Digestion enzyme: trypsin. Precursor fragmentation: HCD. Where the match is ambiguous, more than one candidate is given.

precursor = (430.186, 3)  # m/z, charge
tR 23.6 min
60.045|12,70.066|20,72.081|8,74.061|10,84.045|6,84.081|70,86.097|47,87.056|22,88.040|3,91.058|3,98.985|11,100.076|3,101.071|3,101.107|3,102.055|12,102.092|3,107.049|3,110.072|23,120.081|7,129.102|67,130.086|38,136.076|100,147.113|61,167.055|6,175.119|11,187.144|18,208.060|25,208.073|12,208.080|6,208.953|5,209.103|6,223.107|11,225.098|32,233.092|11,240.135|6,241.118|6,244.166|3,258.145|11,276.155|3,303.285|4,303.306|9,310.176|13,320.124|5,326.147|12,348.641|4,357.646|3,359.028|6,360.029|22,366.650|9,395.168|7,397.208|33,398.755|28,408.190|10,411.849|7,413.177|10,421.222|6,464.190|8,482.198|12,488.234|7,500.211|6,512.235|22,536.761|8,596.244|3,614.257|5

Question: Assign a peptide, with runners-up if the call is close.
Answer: SHTSSNYDSYK (confidence 99%)

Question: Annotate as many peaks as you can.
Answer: 136.076 immonium Y, 84.081 immonium K-NH3, 129.102 y1-H2O+, 147.113 y1+, 130.086 y1-NH3+, 397.208 y3+, 225.098 b2+, 110.072 immonium H, 512.235 y4+, 87.056 immonium N, 310.176 y2+, 60.045 a1+, 326.147 b3+, 74.061 y1++, 413.177 b4+, 500.211 b5+, 614.257 b6+, 88.040 immonium D, 101.107 immonium K, 596.244 b6-H2O+

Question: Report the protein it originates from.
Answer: Cyclin-dependent kinase 12 (Cdk12, Q14AX6), residues 252 to 262.